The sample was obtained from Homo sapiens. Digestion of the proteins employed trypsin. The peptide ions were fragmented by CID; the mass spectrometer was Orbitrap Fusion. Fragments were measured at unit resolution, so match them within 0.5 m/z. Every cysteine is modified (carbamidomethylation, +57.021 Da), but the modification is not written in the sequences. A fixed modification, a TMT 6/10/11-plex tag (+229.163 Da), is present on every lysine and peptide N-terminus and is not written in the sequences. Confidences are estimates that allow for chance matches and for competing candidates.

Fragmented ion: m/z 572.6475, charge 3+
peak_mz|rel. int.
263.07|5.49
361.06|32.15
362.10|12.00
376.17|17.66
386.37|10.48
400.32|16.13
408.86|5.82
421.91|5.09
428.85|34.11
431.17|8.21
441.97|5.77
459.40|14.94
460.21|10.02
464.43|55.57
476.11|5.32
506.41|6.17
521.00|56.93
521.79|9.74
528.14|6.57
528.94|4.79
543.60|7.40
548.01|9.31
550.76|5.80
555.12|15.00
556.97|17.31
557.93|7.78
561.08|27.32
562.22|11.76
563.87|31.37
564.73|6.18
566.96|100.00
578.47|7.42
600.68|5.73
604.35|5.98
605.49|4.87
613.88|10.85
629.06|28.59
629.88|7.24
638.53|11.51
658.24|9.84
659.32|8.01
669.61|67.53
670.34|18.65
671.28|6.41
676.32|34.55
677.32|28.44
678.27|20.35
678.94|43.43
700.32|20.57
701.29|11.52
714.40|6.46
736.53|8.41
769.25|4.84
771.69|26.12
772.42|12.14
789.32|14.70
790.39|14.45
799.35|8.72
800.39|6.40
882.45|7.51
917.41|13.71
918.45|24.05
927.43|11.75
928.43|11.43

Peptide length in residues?
Peptide length = 14 residues.

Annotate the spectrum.
y2 at 361.06 | b7(2+) at 428.85 | y7(2+) at 431.17 | y8(2+) at 459.40 | y3 at 460.21 | b8(2+) at 464.43 | b9(2+) at 521.00 | b3 at 528.14 | b10(2+) at 578.47 | b11(2+) at 629.06 | y5-H2O at 658.24 | y5 at 676.32 | b5 at 700.32 | b5 iso1 at 701.29 | y6 at 789.32 | b6 at 799.35 | y8 at 917.41 | b8 at 927.43

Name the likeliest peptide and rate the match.
GQLGDVGALDTVWR
Match probability: 99%
Not ruled out: none

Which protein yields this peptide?
Tyrosine-protein phosphatase non-receptor type 23 (PTPN23, Q9H3S7), residues 1183 to 1196.